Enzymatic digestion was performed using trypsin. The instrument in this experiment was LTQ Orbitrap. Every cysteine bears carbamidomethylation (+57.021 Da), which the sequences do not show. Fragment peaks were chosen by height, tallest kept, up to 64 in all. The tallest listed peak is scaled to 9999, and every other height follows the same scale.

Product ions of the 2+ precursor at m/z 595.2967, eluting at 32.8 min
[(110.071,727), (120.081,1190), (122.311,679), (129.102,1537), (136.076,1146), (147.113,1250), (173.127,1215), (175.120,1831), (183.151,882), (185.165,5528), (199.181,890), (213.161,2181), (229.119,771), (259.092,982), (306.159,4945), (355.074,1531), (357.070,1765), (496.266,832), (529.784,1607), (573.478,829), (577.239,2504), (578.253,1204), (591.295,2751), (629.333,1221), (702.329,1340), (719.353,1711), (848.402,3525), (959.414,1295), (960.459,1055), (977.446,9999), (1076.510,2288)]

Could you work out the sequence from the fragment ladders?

In neutral form, the 2+ precursor at m/z 595.2967 has a mass of 1188.579 Da.

From a start of water plus a proton (19.018), the y ions read from the C-terminal end:
y1 175.120: +156.102 = R
y2 306.159: +131.039 = M
y ion 591.295: +285.136 = a gap that fits E + R, or V + W (order open)
y ion 719.353: +128.058 = Q
y ion 848.402: +129.049 = E
y ion 977.446: +129.044 = E
y ion 1076.510: +99.064 = V
MH+ exceeds the last y ion by 113.08, corresponding to L/I

Reading, N- to C-terminus: LVEEQ(285.136 Da)MR (unresolved stretches are given as masses). Read L as L or I.

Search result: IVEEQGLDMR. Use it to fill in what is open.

- GLD: calculated 285.132, observed 285.136
Its calculated mass is 1188.581 Da, and the precursor gives 1188.579.

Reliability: very strong, 99%
Interpreted peaks:
175.120	y1
185.165	a2
213.161	b2
229.119	int(VE)
259.092	int(EE)
306.159	y2
591.295	y5
702.329	y6-NH3
719.353	y6
848.402	y7
977.446	y8
1076.510	y9